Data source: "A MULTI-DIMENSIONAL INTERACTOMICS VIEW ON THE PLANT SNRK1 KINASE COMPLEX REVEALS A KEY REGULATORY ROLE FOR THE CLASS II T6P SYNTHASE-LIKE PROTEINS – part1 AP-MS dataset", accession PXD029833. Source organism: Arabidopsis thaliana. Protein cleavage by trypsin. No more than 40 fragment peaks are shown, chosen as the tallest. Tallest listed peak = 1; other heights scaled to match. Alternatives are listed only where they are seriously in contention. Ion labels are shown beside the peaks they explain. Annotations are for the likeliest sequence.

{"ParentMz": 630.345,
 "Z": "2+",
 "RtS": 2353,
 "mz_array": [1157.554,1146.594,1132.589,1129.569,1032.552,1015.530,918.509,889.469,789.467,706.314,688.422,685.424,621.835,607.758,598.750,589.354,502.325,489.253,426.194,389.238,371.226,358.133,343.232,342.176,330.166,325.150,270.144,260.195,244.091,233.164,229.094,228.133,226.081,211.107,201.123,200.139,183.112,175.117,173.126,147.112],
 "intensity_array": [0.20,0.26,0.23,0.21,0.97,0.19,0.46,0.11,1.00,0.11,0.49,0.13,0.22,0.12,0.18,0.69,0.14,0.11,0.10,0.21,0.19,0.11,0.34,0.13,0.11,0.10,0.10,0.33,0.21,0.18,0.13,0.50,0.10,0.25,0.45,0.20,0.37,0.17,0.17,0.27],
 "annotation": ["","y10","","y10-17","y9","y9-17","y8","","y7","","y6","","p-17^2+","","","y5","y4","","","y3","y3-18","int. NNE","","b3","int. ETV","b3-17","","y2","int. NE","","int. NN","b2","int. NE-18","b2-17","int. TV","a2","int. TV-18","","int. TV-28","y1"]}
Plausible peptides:
* LNNETVSIELK: 99%
PTMs: none | Chemical formula: C54H94N14O20 | Explained intensity: 80% | Cleavages seen: 10 of 10 | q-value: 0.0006 | Stretches of unproven order: none